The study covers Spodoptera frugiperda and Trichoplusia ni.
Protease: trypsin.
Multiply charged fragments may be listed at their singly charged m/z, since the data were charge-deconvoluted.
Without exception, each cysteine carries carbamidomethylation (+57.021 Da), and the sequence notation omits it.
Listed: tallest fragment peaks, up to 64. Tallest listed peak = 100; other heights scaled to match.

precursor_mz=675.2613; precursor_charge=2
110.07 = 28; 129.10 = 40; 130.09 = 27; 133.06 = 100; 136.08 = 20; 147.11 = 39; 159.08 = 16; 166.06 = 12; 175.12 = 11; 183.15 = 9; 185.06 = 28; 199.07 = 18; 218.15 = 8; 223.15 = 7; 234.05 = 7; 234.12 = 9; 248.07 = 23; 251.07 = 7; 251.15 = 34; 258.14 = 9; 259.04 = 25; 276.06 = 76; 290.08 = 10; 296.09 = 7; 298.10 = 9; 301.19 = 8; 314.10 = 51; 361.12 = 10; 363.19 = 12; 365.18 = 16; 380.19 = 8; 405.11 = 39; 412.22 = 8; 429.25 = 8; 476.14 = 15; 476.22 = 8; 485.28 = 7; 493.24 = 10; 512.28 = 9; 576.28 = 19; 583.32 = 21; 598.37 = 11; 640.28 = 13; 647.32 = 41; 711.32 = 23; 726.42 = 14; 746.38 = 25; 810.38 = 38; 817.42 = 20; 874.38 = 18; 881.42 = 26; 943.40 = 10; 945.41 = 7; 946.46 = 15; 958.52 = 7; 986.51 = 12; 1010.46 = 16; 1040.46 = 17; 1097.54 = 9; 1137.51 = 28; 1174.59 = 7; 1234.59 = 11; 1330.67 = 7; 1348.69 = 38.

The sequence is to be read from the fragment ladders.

Precursor m/z 675.2613, charge 2+, neutral mass 1348.508 Da.

Stepping through the y ions from the C-terminus, beginning from water plus a proton (19.018):
y1 147.11: +128.09 = K
y2 218.15: +71.04 = A
y3 365.18: +147.03 = M(+15.99)
y4 493.24: +128.06 = Q
y5 640.28: +147.04 = M(+15.99)
y6 711.32: +71.04 = A
y7 874.38: +163.06 = Y
y8 945.41: +71.03 = A
Gap from the last y ion to MH+: 404.11 = a gap (residues unknown)

b series (read from the N-terminus; start 1.007, a proton):
b2 276.06: +275.05 = perhaps C(+57.02) + D (order unknown)
b3 405.11: +129.05 = E
b4 476.14: +71.03 = A

Result: <275.05>EAYAM[+15.9949]QM[+15.9949]AK, incomplete where a mass is shown.

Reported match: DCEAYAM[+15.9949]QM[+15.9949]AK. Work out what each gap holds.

275.05 = DC[+57.0215] (calculated 275.058)
The peptide's calculated mass is 1348.510 Da.

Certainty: almost certain, 99%
Fragment annotation:
129.10	y1-H2O
130.09	y1-NH3
136.08	immonium Y
147.11	y1
218.15	y2
248.07	a2
276.06	b2
301.19	y3-CH4SO
361.12	internal CEA
365.18	y3
405.11	b3
429.25	y4-CH4SO
476.14	b4
476.22	y4-NH3
493.24	y4
576.28	y5-CH4SO
640.28	y5
647.32	y6-CH4SO
711.32	y6
810.38	y7-CH4SO
874.38	y7
881.42	y8-CH4SO
945.41	y8
1010.46	y9-CH4SO